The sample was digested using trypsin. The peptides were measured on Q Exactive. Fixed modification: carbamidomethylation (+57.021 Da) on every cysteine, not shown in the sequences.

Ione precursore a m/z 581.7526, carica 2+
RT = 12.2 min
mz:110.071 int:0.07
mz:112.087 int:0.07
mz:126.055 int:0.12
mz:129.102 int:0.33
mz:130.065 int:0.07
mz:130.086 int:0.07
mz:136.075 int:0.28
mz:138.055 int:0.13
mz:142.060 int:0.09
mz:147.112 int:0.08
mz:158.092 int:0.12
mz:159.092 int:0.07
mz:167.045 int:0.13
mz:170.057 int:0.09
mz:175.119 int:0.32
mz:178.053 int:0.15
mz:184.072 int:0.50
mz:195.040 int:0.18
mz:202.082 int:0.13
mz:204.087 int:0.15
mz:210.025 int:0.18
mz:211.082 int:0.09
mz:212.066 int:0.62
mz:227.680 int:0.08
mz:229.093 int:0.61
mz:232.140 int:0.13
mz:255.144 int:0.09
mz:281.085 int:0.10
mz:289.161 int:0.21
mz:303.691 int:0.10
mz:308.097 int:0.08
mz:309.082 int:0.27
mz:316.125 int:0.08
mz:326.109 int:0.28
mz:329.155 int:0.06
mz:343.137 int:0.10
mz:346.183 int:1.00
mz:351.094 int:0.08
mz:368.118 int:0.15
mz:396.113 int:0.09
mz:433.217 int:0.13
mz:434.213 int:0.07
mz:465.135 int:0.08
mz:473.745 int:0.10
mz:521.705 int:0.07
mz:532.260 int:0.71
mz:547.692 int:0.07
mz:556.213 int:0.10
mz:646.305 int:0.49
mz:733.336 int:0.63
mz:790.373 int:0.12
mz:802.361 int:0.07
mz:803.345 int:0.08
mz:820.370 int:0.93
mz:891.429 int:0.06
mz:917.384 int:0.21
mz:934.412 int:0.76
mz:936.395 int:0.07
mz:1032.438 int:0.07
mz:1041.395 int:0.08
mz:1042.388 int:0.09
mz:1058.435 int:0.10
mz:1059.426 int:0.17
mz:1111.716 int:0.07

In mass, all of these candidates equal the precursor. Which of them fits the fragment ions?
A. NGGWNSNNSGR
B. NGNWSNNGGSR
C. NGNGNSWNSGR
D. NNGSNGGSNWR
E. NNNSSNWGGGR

NNNSSNWGGGR, labeled E.

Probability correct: 0.99
Assignments:
175.119: y1 +R
232.140: y2 +G
289.161: y3 +G
346.183: y4 +G
532.260: y5 +W
646.305: y6 +N
733.336: y7 +S
820.370: y8 +S
934.412: y9 +N
229.093: b2 +NN
343.137: b3 +N
158.092: y1-NH3
329.155: y4-NH3
802.361: y8-H2O
803.345: y8-NH3
917.384: y9-NH3
211.082: b2-H2O
212.066: b2-NH3
326.109: b3-NH3
184.072: int NS-H2O
202.082: int NS
316.125: int NNS
112.087: imm. R-NH3
159.092: imm. W